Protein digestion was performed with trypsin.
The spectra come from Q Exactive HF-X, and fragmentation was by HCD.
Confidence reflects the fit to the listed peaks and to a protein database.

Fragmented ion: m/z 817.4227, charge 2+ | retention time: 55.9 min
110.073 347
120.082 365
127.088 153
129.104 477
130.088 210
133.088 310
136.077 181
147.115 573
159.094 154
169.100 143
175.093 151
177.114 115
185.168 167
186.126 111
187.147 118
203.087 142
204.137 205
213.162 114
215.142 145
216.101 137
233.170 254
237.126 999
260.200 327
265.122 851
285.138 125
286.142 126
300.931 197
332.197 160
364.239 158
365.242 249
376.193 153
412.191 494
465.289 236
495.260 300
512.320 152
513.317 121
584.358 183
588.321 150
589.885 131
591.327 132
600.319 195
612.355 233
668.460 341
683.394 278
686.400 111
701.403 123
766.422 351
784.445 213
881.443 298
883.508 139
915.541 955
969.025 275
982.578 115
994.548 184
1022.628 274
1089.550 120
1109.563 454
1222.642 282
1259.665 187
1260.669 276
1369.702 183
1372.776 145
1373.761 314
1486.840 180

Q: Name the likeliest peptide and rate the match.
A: TYFIDLDGTIYQGK (99%)

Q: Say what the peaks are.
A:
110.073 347 ?
120.082 365 Imm-F
127.088 153 ?
129.104 477 y1-H2O
130.088 210 y1-NH3
133.088 310 ?
136.077 181 Imm-Y
147.115 573 y1
159.094 154 ?
169.100 143 ?
175.093 151 ?
177.114 115 ?
185.168 167 ?
186.126 111 y2-H2O
187.147 118 ?
203.087 142 ?
204.137 205 y2
213.162 114 ?
215.142 145 ?
216.101 137 ?
233.170 254 ?
237.126 999 a2
260.200 327 ?
265.122 851 b2
285.138 125 ?
286.142 126 int. LDG
300.931 197 ?
332.197 160 y3
364.239 158 ?
365.242 249 ?
376.193 153 int. FID
412.191 494 b3
465.289 236 ?
495.260 300 y4
512.320 152 ?
513.317 121 ?
584.358 183 ?
588.321 150 ?
589.885 131 ?
591.327 132 y5-NH3
600.319 195 ?
612.355 233 ?
668.460 341 ?
683.394 278 ?
686.400 111 ?
701.403 123 ?
766.422 351 y7
784.445 213 ?
881.443 298 y8
883.508 139 ?
915.541 955 ?
969.025 275 ?
982.578 115 ?
994.548 184 ?
1022.628 274 ?
1089.550 120 ?
1109.563 454 y10
1222.642 282 y11
1259.665 187 ?
1260.669 276 ?
1369.702 183 y12
1372.776 145 ?
1373.761 314 ?
1486.840 180 ?

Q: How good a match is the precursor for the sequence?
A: The error is +16.7 ppm, given a calculated m/z of 817.4090.

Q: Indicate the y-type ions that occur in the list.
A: y1, y2, y3, y4, y7, y8, y10, y11 and y12.